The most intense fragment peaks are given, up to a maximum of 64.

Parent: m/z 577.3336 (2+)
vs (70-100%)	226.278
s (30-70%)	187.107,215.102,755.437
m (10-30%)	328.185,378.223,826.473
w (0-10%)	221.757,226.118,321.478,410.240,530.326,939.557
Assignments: 530.326 -> y5, 755.437 -> y7 +PQ, 378.223 -> y7²⁺, 826.473 -> y8 +A, 939.557 -> y9 +L, 215.102 -> b2 +DV, 328.185 -> b3 +L, 187.107 -> a2, 226.118 -> internal PQ, 410.240 -> internal LAPQ
Shortlist:
1. DVLAPQLAAQK, probability 90%
Mods: none; Elemental formula: C51H88N14O16; Calculated monoisotopic mass: 1152.6503 Da; Mass error: +2.1 ppm; Matched intensity: 67%; Backbone bonds with an ion: 4 of 10; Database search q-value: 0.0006; Protein's organism: Chlamydomonas reinhardtii; Precursor neutral mass: 1152.653 Da

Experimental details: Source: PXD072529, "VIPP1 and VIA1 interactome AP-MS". Species in the dataset: Synechocystis sp. PCC 6803 and Chlamydomonas reinhardtii. Proteolysis was carried out with trypsin. The peptide ions were fragmented by HCD.